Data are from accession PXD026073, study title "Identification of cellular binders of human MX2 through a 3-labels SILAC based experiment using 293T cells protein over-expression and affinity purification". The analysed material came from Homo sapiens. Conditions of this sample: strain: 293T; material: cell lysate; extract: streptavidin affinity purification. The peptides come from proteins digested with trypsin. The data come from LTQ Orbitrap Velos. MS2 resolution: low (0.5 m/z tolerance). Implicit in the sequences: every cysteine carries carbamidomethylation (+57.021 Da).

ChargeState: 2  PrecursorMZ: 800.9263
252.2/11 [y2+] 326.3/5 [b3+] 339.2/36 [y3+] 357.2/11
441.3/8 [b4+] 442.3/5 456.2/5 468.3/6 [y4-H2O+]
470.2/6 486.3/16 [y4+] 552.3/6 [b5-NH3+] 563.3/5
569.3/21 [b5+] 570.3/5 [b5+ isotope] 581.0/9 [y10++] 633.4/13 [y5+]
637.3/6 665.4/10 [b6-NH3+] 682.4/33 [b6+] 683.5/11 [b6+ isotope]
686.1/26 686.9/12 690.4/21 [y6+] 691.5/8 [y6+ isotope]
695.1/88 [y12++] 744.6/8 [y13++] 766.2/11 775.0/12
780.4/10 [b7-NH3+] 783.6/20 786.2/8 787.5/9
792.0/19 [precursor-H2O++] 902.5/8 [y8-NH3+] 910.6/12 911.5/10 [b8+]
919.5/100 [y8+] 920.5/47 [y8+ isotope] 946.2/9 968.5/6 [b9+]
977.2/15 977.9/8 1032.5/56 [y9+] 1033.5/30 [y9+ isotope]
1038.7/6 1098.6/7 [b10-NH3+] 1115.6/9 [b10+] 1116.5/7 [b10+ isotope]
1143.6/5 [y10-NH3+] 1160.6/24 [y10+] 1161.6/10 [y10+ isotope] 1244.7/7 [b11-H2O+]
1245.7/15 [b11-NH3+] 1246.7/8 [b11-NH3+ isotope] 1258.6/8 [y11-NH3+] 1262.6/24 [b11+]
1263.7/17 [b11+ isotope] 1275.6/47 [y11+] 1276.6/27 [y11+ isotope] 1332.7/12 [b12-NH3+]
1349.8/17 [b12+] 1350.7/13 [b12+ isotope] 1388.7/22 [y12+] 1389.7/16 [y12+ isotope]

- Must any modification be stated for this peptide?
  Yes, specifically a heavy SILAC label on K14.

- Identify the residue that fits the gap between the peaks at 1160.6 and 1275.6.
  The separation is 115.0, consistent with aspartate (D) at residue mass 115.0.

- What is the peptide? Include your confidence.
  LVIDQIDNGFFSPK[Label:13C(6)15N(2)]
Est. probability: 99%

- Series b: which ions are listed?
  b3, b4, b5, b6, b8, b9, b10, b11 and b12.

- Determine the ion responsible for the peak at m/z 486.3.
  Peak at m/z 486.3, assigned y4+: the last 4 residues (FSPK), charge 1+.

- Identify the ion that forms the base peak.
  mz=919.5; ion=y8+; description=the last 8 residues (DNGFFSPK), charge 1+